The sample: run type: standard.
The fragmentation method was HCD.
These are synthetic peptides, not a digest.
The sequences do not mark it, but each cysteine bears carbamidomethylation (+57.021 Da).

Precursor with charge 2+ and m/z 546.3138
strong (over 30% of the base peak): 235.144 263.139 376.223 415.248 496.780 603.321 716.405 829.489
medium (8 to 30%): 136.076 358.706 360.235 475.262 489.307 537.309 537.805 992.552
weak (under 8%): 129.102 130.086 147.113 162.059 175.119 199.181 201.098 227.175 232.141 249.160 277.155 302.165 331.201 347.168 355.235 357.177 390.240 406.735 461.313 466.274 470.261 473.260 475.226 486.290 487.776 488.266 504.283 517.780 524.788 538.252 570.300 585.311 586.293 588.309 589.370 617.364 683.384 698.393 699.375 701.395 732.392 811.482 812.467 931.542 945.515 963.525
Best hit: VYLLQDGRK 0.99
Modifications: none
Elemental formula: C49H82N14O14
Theoretical neutral mass: 1090.6135 Da
Precursor error: -0.4 ppm
Explained intensity: 95%
Measured neutral mass: 1090.613 Da
Stretches of unproven order: G7-R8
Interpreted peaks: y1-H2O at 129.102, y1-NH3 at 130.086, imm Y at 136.076, y1 at 147.113, LL-CO internal at 199.181, LL internal at 227.175, a2 at 235.144, YL-CO internal at 249.160, b2 at 263.139, YL internal at 277.155, y5^2+ at 302.165, LLQ internal at 355.235, LQD internal at 357.177, y6^2+ at 358.706, y3 at 360.235, b3 at 376.223, YLL internal at 390.240, y7-NH3^2+ at 406.735, y7^2+ at 415.248, a4 at 461.313, LLQD internal at 470.261, b8^2+ at 473.260, y4 at 475.262, y8-H2O^2+ at 487.776, y8-NH3^2+ at 488.266, b4 at 489.307, y8^2+ at 496.780, precursor-H2O^2+ at 537.309, precursor-NH3^2+ at 537.805, y5-H2O at 585.311, y5-NH3 at 586.293, a5 at 589.370, y5 at 603.321, b5 at 617.364, y6-H2O at 698.393, y6-NH3 at 699.375, y6 at 716.405, b6 at 732.392, y7-H2O at 811.482, y7-NH3 at 812.467, y7 at 829.489, b8 at 945.515, y8 at 992.552